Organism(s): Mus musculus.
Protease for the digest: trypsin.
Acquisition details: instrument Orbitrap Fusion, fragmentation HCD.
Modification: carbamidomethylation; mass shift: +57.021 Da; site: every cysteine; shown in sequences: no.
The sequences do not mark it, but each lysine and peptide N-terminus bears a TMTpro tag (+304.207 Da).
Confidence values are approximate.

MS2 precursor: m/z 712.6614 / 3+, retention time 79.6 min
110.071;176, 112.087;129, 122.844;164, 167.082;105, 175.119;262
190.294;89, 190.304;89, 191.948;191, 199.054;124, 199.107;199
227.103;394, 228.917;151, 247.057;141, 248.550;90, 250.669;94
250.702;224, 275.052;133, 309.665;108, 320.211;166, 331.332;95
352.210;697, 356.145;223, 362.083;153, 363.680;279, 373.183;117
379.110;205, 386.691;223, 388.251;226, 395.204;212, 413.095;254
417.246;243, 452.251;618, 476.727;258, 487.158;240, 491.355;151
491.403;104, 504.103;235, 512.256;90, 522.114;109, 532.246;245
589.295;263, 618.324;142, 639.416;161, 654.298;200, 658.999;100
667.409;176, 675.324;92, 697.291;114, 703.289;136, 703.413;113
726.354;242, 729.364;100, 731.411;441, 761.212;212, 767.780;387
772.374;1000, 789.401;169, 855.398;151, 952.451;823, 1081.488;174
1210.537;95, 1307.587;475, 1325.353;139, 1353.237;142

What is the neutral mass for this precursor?
That works out to 2134.962 Da: (m/z − 1.00728) × 3.

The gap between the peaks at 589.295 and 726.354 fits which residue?
The separation is 137.059, consistent with histidine (H) at residue mass 137.059.

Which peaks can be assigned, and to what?
m/z 175.12: y1
m/z 417.25: y3
m/z 589.30: y5
m/z 726.35: y6
m/z 363.68: y6++
m/z 855.40: y7
m/z 952.45: y8
m/z 476.73: y8++
m/z 1081.49: y9
m/z 1210.54: y10
m/z 1307.59: y11
m/z 654.30: y11++
m/z 452.25: b1
m/z 532.25: y9-H2O++
m/z 618.32: b3-H3PO4
m/z 731.41: b4-H3PO4
m/z 356.15: int PEE
m/z 110.07: immonium H
m/z 112.09: immonium R-NH3

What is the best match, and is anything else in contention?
{"M(ox)PS(ph)IPEEPEHGDLER": "confident"}

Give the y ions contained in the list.
y1, y3, y5, y6, y7, y8, y9, y10 and y11.